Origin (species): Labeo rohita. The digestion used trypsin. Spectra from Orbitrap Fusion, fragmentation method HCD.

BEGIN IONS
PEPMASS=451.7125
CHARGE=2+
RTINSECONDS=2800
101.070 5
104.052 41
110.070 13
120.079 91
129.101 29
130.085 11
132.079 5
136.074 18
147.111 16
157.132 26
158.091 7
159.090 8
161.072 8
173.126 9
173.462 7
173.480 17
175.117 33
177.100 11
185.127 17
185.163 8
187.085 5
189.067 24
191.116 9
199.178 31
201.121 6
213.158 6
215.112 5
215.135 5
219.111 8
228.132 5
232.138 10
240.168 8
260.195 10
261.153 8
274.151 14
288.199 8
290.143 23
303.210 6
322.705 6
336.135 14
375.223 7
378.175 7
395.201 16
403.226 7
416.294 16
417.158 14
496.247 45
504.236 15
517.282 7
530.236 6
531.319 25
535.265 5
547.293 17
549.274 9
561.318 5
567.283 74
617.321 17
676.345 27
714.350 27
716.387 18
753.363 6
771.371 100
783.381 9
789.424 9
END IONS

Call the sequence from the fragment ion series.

Charge 2+ and m/z 451.7125 put the neutral mass of the precursor at 901.410 Da.

The y ions, taken from the C-terminus, build up from water plus a proton (19.018):
y1 175.117: +156.099 = R
y2 232.138: +57.021 = G
y3 395.201: +163.063 = Y
y4 496.247: +101.046 = T
y5 567.283: +71.036 = A
y6 714.350: +147.067 = F
y7 771.371: +57.021 = G
From the last y ion up to MH+: 131.05 = M

b ions, from the N-terminus, starting at a proton (1.007):
b2 189.067: +188.060 = possibly G + M, or S + T
b3 336.135: +147.068 = F

The matched peptide reads MGFATYGR and has a calculated mass of 901.412 Da.

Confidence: near certain
Peak annotations:
- Imm-M, 104.05
- Imm-F, 120.08
- Imm-Y, 136.07
- y1-NH3+, 158.09
- a2+, 161.07
- y1+, 175.12
- b2+, 189.07
- int. FA-CO, 191.12
- y2-NH3+, 215.11
- int. FA, 219.11
- y2+, 232.14
- b3+, 336.14
- y3-NH3+, 378.18
- y3+, 395.20
- y4+, 496.25
- y5-H2O+, 549.27
- y5+, 567.28
- y6+, 714.35
- y7-H2O+, 753.36
- y7+, 771.37